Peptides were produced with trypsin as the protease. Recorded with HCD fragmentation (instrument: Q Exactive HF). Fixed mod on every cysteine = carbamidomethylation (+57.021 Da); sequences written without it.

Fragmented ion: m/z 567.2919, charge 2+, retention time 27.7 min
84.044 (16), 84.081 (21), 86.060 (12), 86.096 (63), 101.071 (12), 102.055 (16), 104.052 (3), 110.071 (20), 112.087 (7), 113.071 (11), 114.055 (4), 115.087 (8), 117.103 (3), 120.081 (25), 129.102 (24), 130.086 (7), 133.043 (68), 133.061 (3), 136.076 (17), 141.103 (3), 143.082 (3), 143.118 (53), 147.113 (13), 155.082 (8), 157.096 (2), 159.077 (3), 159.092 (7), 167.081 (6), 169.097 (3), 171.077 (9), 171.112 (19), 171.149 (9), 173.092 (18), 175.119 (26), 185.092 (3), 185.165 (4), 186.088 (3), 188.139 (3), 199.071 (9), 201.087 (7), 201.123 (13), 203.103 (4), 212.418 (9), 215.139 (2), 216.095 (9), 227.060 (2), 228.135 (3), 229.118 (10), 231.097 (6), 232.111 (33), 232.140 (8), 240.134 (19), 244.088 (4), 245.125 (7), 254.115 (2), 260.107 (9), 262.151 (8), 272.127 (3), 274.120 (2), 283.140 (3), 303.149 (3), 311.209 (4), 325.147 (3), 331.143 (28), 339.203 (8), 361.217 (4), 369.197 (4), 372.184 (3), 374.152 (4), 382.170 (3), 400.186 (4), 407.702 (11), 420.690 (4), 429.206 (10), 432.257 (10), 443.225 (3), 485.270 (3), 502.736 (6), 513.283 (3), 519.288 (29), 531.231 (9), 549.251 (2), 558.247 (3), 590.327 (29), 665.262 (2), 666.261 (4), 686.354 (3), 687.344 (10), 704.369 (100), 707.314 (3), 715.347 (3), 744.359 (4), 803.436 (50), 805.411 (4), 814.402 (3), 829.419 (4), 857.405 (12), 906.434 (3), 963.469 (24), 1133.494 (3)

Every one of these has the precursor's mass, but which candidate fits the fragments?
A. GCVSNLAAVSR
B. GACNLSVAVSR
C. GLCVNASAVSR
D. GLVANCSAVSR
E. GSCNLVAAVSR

Candidate C, GLCVNASAVSR. b and y ions that find a matching peak: 4 for A, 4 for B, 11 for C, 7 for D and 4 for E.

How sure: 99%
Assigned peaks: 86.10 L/I immonium; 112.09 R-NH3 immonium; 133.04 C(cam) immonium; 143.12 a2; 159.08 int(AS); 171.11 b2; 175.12 y1; 186.09 int(NA); 232.11 int(CV-CO); 245.13 y2-NH3; 260.11 int(CV); 262.15 y2; 274.12 int(LC); 303.15 a3; 331.14 b3; 361.22 y3; 374.15 int(CVN); 432.26 y4; 519.29 y5; 590.33 y6; 686.35 y7-H2O; 687.34 y7-NH3; 704.37 y7; 803.44 y8; 963.47 y9